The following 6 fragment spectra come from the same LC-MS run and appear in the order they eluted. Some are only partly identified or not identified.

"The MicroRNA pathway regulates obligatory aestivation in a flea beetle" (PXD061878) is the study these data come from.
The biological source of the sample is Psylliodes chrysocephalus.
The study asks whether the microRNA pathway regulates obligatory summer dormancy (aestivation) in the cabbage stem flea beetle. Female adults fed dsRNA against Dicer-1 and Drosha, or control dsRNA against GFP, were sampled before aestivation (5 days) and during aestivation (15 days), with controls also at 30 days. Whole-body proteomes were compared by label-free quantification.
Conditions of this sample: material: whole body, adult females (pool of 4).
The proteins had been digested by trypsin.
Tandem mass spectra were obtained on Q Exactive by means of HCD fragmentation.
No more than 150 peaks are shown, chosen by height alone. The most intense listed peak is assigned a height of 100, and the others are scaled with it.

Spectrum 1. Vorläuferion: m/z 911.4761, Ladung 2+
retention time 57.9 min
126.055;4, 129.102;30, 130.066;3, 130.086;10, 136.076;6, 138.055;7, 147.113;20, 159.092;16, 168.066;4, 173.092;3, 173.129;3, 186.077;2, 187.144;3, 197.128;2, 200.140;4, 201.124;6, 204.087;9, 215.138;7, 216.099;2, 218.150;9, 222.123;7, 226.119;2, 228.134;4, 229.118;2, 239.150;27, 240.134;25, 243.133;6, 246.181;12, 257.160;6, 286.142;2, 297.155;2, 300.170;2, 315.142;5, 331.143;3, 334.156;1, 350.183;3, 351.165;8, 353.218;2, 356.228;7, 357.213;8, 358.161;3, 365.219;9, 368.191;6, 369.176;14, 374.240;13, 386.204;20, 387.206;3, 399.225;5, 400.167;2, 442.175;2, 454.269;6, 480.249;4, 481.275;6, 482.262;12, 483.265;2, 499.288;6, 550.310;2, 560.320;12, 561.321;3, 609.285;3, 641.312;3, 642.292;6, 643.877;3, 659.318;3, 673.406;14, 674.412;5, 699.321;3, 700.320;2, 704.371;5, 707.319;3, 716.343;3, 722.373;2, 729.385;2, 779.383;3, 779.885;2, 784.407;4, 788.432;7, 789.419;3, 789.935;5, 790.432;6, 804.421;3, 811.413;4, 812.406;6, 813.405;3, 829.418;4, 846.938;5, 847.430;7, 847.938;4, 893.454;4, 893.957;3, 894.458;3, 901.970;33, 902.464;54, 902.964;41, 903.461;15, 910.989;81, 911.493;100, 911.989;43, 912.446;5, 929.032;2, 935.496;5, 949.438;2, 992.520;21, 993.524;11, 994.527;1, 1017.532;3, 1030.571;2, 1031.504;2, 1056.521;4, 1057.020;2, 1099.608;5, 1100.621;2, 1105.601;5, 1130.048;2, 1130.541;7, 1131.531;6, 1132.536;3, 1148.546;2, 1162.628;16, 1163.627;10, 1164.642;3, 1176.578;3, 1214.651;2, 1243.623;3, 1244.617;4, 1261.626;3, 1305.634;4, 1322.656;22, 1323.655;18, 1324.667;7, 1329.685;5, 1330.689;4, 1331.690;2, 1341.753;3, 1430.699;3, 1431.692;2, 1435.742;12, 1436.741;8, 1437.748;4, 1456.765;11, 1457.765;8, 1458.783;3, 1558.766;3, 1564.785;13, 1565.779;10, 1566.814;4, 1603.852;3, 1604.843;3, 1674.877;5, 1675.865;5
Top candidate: QKEIC[+57.0215]GLGFDLWQVK with an M+1 precursor
P(correct): 0.99
Chemical formula: C83H129N21O23S; Share of listed intensity explained: 58%
Annotated peaks:
y1-H2O: 129.102
y1-NH3: 130.086
y1: 147.113
immonium W: 159.092
int QV-CO: 200.140
int DL-CO: 201.124
int EI-CO: 215.138
int QV: 228.134
int DL: 229.118
b2-H2O: 239.150
b2-NH3: 240.134
int EI: 243.133
y2: 246.181
b2: 257.160
int LW: 300.170
int WQ: 315.142
int IC[+57.0215]G: 331.143
y3-H2O: 356.228
y3-NH3: 357.213
b3-H2O: 368.191
b3-NH3: 369.176
y3: 374.240
b3: 386.204
b3 iso1: 387.206
b4-H2O: 481.275
b4-NH3: 482.262
b4-NH3 iso1: 483.265
b4: 499.288
y4: 560.320
y4 iso1: 561.321
b5-H2O: 641.312
b5-NH3: 642.292
b5: 659.318
y5: 673.406
y5 iso1: 674.412
b6-NH3: 699.321
b6-NH3 iso1: 700.320
b6: 716.343
b13-H2O(2+): 779.383
b13-H2O(2+) iso1: 779.885
y6: 788.432
b7-H2O: 811.413
b7-NH3: 812.406
b7-NH3 iso1: 813.405
b7: 829.418
y14(2+): 846.938
precursor-H2O(2+): 901.970
precursor-NH3(2+): 902.464
precursor-NH3(2+) iso1: 902.964
precursor-NH3(2+) iso2: 903.461
y7: 935.496
y8: 992.520
y8 iso1: 993.524
y8 iso2: 994.527
y9: 1105.601
b10-H2O: 1130.541
b10: 1148.546
y10: 1162.628
y10 iso1: 1163.627
b11-H2O: 1243.623
b11-H2O iso1: 1244.617
b11: 1261.626
y11-NH3: 1305.634
y11: 1322.656
y11 iso1: 1323.655
y11 iso2: 1324.667
y12: 1435.742
y12 iso1: 1436.741
y12 iso2: 1437.748
y13: 1564.785
y13 iso1: 1565.779
y14-H2O: 1674.877

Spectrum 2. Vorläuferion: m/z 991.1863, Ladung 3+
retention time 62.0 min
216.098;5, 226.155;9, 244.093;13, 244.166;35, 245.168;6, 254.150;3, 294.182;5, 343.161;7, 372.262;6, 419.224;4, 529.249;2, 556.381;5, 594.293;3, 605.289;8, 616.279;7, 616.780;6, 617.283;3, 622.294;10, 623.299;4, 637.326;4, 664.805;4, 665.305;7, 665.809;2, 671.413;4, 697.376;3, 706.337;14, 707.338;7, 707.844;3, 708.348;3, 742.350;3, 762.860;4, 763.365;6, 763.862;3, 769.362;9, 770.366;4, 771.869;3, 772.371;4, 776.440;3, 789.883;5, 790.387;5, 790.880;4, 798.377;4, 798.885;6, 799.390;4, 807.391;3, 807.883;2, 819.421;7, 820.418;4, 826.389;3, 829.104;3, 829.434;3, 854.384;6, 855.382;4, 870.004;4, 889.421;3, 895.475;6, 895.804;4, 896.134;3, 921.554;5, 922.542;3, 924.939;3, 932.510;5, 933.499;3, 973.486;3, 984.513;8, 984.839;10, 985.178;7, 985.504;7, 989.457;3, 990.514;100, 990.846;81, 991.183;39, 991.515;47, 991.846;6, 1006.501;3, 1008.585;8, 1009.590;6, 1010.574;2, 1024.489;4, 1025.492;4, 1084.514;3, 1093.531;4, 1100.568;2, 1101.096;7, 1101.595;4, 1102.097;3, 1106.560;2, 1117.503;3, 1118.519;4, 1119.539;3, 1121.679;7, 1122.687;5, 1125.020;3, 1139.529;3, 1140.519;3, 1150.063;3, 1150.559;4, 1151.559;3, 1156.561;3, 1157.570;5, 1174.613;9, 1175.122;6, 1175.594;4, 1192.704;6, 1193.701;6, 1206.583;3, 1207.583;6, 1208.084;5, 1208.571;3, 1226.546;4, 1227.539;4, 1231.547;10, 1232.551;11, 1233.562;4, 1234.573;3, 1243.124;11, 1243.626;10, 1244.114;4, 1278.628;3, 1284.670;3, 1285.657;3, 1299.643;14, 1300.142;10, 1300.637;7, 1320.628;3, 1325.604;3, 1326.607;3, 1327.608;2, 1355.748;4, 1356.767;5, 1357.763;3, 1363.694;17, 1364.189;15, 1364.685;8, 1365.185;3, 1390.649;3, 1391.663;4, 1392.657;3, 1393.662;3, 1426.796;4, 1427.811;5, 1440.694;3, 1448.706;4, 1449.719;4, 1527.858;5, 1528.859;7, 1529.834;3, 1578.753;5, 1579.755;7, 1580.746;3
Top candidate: IGDGAAHFGYQNPLTAYALSHIDALKPK with an M+3 precursor
P(correct): 0.99
Chemical formula: C136H206N36O39; Share of listed intensity explained: 31%
Annotated peaks:
y2-H2O: 226.155
int DGA: 244.093
y2: 244.166
y2 iso1: 245.168
b4: 343.161
y3: 372.262
y5: 556.381
b12(2+): 616.279
b12(2+) iso1: 616.780
b12(2+) iso2: 617.283
b7: 622.294
b7 iso1: 623.299
b13(2+): 664.805
b13(2+) iso1: 665.305
b13(2+) iso2: 665.809
y6: 671.413
b15-H2O(2+): 762.860
b15-NH3(2+): 763.365
b15-NH3(2+) iso1: 763.862
b8: 769.362
b8 iso1: 770.366
b15(2+): 771.869
b15(2+) iso1: 772.371
b16-H2O(2+): 798.377
b16-NH3(2+): 798.885
b16-NH3(2+) iso1: 799.390
b16(2+): 807.391
b9: 826.389
y8: 921.554
precursor-NH3(3+): 984.513
precursor-NH3(3+) iso1: 984.839
precursor-NH3(3+) iso2: 985.178
precursor-NH3(3+) iso3: 985.504
b10: 989.457
y9: 1008.585
y9 iso1: 1009.590
b20(2+): 1024.489
b21-NH3(2+): 1084.514
b11: 1117.503
y10: 1121.679
y10 iso1: 1122.687
y11: 1192.704
y11 iso1: 1193.701
b12: 1231.547
b12 iso1: 1232.551
b12 iso2: 1233.562
b12 iso3: 1234.573
y12: 1355.748
y13: 1426.796
y13 iso1: 1427.811
y14: 1527.858
y14 iso1: 1528.859

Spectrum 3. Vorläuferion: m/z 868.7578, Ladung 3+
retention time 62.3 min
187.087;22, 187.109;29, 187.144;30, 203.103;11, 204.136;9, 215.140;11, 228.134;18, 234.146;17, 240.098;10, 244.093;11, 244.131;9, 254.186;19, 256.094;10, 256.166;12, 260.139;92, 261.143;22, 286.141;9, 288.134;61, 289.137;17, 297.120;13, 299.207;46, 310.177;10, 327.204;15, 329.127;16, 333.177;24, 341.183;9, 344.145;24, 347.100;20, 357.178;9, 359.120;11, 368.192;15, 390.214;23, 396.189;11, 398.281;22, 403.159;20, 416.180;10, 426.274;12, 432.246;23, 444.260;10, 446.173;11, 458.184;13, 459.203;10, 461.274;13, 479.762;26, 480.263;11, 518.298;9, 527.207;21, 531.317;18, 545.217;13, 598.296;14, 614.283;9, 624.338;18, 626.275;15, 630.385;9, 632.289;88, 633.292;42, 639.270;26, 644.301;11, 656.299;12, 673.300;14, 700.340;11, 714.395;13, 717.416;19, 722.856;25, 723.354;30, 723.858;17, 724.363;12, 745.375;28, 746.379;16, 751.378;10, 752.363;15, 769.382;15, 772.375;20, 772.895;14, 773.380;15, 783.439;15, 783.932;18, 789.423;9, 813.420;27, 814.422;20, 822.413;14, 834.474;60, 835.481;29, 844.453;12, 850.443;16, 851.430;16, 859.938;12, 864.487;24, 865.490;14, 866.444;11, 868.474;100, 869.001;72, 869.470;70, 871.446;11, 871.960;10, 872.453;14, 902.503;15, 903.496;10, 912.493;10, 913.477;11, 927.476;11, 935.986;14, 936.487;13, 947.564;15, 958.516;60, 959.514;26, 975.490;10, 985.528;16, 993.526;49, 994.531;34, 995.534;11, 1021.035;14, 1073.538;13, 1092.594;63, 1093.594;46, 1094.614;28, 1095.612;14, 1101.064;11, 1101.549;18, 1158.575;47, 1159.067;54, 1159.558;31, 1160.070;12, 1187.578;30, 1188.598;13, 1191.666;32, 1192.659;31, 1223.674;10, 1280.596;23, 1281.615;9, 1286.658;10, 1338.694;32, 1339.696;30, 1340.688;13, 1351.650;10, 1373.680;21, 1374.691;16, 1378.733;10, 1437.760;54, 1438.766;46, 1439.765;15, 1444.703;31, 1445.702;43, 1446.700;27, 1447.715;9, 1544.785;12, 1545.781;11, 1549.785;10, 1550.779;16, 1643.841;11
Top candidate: TWDC[+57.0215]AVQ[+0.9840]VVVPDKEMVLPGEDSK with an M+1 precursor
P(correct): 0.65
Could also be: TWDC[+57.0215]AVQVVVPDKEMVLPGEDSK with an M+2 precursor - 0.10
Annotated peaks, assuming the first:
y2: 234.146
a2: 260.139
a2 iso1: 261.143
b2: 288.134
b2 iso1: 289.137
int PDK: 341.183
b3: 403.159
int DC[+57.0215]AV: 446.173
y6-H2O: 614.283
y6: 632.289
y6 iso1: 633.292
int PDKEMV: 700.340
y13(2+): 722.856
y13(2+) iso1: 723.354
y13(2+) iso2: 723.858
y13(2+) iso3: 724.363
y7: 745.375
y7 iso1: 746.379
y14(2+): 772.375
y15-NH3(2+): 813.420
y8: 844.453
y16(2+): 871.446
y17-NH3(2+): 927.476
y17(2+): 935.986
y17(2+) iso1: 936.487
y9: 975.490
y18(2+): 985.528
y19(2+): 1021.035
y20(2+): 1101.064
y21(2+): 1158.575
y21(2+) iso1: 1159.067
y13: 1444.703
y13 iso1: 1445.702
y13 iso2: 1446.700
y13 iso3: 1447.715

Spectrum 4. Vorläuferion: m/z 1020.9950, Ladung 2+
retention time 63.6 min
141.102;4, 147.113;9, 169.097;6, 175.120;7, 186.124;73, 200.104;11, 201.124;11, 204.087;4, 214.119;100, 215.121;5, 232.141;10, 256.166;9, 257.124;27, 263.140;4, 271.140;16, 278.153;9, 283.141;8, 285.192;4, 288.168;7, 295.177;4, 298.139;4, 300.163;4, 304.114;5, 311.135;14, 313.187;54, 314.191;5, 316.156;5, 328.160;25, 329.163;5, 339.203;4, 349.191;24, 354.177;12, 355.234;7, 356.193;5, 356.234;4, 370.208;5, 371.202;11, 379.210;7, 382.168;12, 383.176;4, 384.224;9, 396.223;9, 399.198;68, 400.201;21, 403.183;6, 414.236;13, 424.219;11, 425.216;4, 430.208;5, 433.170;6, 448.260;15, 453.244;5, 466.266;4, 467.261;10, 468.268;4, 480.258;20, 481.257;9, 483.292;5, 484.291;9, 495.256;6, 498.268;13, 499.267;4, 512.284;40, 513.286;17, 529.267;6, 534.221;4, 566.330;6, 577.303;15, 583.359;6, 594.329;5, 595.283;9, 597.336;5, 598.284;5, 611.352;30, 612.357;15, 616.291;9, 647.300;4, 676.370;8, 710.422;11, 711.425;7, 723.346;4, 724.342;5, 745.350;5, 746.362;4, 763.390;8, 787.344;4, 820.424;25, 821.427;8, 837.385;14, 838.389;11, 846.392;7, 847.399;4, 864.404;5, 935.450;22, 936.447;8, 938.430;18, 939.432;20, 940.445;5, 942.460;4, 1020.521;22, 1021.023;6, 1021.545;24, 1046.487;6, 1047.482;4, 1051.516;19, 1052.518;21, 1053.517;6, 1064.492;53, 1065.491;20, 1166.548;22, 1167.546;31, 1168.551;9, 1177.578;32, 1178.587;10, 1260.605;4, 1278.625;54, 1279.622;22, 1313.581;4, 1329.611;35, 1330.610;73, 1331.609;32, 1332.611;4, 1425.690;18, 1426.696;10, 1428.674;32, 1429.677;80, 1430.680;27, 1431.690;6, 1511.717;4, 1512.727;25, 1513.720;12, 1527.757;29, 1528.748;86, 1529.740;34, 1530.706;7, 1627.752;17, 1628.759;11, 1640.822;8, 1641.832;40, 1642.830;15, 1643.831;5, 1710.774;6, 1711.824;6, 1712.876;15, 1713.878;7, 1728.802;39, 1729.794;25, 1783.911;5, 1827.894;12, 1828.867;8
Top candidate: NVVTDSFTIEDGSVEVAMK
P(correct): 0.99
Chemical formula: C87H141N21O33S; Share of listed intensity explained: 36%; Cleavage: one end was not made by the enzyme
Annotated peaks:
y1: 147.113
a2: 186.124
b2: 214.119
b2 iso1: 215.121
y2: 278.153
a3: 285.192
b3-H2O: 295.177
int TDS: 304.114
b3: 313.187
b3 iso1: 314.191
y3: 349.191
b4-H2O: 396.223
int VTDS: 403.183
b4: 414.236
y4: 448.260
b5: 529.267
y5: 577.303
b6-H2O: 598.284
b6: 616.291
y6: 676.370
b7-H2O: 745.350
y8: 820.424
y8 iso1: 821.427
b8-H2O: 846.392
b8-H2O iso1: 847.399
b8: 864.404
y9: 935.450
y9 iso1: 936.447
y10-H2O: 1046.487
y10-H2O iso1: 1047.482
y10: 1064.492
y10 iso1: 1065.491
y11: 1177.578
y11 iso1: 1178.587
y12-H2O: 1260.605
y12: 1278.625
y12 iso1: 1279.622
y13: 1425.690
y13 iso1: 1426.696
y14: 1512.727
y14 iso1: 1513.720
y15: 1627.752
y15 iso1: 1628.759
y16-H2O: 1710.774
y16: 1728.802
y16 iso1: 1729.794

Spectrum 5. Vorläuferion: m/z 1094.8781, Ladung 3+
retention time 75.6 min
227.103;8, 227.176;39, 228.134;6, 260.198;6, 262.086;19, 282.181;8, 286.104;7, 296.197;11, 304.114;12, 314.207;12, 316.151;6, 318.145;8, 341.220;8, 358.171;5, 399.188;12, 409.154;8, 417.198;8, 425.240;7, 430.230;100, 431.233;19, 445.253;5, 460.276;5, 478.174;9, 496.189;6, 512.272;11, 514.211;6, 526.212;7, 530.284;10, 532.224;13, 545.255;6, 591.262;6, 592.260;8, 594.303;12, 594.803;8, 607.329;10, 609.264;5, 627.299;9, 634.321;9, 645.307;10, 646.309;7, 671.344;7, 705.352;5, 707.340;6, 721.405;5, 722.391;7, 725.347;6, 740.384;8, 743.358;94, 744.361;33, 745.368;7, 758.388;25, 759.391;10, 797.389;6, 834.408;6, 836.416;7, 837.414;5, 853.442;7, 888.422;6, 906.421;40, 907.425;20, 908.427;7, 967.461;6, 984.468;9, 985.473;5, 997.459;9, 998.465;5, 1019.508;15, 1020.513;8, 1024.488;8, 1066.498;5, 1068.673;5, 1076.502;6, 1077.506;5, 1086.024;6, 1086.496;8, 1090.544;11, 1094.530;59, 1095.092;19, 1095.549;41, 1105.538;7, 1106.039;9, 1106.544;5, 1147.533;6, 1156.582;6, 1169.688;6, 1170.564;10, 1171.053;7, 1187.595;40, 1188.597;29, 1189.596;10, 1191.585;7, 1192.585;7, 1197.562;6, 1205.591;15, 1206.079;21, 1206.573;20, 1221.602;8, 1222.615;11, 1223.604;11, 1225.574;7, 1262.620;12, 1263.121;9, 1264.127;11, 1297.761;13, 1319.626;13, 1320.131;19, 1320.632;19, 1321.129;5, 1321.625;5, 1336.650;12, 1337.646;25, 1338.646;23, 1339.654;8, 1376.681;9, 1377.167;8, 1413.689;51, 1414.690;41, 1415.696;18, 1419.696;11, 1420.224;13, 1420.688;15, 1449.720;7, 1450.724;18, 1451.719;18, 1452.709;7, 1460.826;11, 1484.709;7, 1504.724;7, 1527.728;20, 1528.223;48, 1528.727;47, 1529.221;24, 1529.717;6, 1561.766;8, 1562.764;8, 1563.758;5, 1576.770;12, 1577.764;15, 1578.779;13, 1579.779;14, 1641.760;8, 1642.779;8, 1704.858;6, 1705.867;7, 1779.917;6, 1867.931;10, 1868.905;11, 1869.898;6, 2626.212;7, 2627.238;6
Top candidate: IISESLDIAEYLNDKYPEPALYPTDPDAK with an M+2 precursor
P(correct): 0.99
Chemical formula: C149H226N32O51; Share of listed intensity explained: 57%
Annotated peaks:
int PE: 227.103
b2: 227.176
int LN: 228.134
int PAL: 282.181
int SES-H2O: 286.104
b3-H2O: 296.197
int SES: 304.114
b3: 314.207
y3-NH3: 316.151
int NDK: 358.171
int ISES: 417.198
b4-H2O: 425.240
y4: 430.230
y4 iso1: 431.233
b5-H2O: 512.272
int PTDPD: 526.212
b5: 530.284
y5: 545.255
y11(2+): 594.303
y11(2+) iso1: 594.803
int PEPALY: 671.344
y13(2+): 707.340
y7-H2O: 725.347
b7-H2O: 740.384
y7: 743.358
y7 iso1: 744.361
y7 iso2: 745.368
b7: 758.388
b7 iso1: 759.391
y8-H2O: 888.422
y8: 906.421
y8 iso1: 907.425
y8 iso2: 908.427
y17(2+): 967.461
y9: 1019.508
y9 iso1: 1020.513
y10: 1090.544
y19(2+): 1105.538
y19(2+) iso1: 1106.039
y19(2+) iso2: 1106.544
y11-NH3: 1170.564
y11: 1187.595
y11 iso1: 1188.597
y11 iso2: 1189.596
y21(2+): 1205.591
y23(2+): 1319.626
y23(2+) iso1: 1320.131
y23(2+) iso2: 1320.632
y23(2+) iso3: 1321.129
y13: 1413.689
y13 iso1: 1414.690
y13 iso2: 1415.696
y25(2+): 1419.696
y27(2+): 1527.728
y27(2+) iso1: 1528.223
y27(2+) iso2: 1528.727
y27(2+) iso3: 1529.221
b14: 1576.770
b14 iso1: 1577.764
b14 iso2: 1578.779
b14 iso3: 1579.779
b15: 1704.858
b15 iso1: 1705.867
b16: 1867.931

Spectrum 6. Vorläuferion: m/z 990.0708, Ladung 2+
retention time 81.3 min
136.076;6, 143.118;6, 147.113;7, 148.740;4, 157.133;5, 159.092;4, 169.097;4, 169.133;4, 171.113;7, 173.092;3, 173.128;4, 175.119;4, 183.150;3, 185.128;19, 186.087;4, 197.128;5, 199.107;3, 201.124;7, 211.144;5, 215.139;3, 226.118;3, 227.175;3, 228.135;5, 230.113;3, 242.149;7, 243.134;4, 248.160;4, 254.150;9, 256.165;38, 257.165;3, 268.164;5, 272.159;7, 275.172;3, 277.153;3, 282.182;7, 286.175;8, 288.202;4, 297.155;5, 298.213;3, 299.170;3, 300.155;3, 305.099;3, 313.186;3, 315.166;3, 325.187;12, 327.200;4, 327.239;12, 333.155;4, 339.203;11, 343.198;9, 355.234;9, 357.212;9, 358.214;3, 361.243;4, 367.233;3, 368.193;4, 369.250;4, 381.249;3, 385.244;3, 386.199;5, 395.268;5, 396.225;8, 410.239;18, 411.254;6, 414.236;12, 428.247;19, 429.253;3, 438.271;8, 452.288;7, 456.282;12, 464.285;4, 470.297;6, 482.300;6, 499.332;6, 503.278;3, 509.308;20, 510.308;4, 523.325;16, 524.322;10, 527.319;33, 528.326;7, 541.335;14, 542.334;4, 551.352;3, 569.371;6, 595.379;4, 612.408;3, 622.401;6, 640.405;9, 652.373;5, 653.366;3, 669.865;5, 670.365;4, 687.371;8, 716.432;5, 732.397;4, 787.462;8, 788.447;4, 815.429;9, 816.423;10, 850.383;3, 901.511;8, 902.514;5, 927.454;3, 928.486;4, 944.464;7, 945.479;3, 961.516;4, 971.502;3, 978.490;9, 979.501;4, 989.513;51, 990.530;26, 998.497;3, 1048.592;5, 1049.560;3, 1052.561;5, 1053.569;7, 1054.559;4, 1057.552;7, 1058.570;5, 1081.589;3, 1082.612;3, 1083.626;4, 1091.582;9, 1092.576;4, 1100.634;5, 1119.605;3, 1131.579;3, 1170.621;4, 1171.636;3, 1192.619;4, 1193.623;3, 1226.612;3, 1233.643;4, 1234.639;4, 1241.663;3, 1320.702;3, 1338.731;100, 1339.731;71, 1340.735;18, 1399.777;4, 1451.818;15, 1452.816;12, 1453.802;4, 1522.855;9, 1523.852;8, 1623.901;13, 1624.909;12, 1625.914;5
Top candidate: LAAVTALPALLQEYYLTK with an M+1 precursor
P(correct): 0.99
Chemical formula: C94H152N20O26; Share of listed intensity explained: 55%
Annotated peaks:
immonium Y: 136.076
int AV-CO: 143.118
y1: 147.113
a2: 157.133
int PA: 169.097
int AV: 171.113
int TA: 173.092
int VT-CO: 173.128
int LP-CO: 183.150
b2: 185.128
int LT-H2O: 197.128
int VT: 201.124
int LP: 211.144
int LT: 215.139
int LL: 227.175
int LQ: 242.149
y2: 248.160
int AVT-H2O: 254.150
b3: 256.165
int TAL-H2O: 268.164
int AVT: 272.159
int YL: 277.153
int ALP: 282.182
int TAL: 286.175
int ALL: 298.213
a4: 327.239
int AAVT: 343.198
b4: 355.234
y3: 361.243
int VTAL: 385.244
int LPAL: 395.268
b5-H2O: 438.271
b5: 456.282
b6-H2O: 509.308
b6-H2O iso1: 510.308
int PALLQ: 523.325
b6: 527.319
b6 iso1: 528.326
a7: 612.408
b7: 640.405
y11(2+): 669.865
y11(2+) iso1: 670.365
y5: 687.371
y6: 816.423
y7-NH3: 927.454
y7: 944.464
y8: 1057.552
y10: 1241.663
y11: 1338.731
y11 iso1: 1339.731
y11 iso2: 1340.735
y12: 1451.818
y12 iso1: 1452.816
y13: 1522.855
y13 iso1: 1523.852
y14: 1623.901
y14 iso1: 1624.909
y14 iso2: 1625.914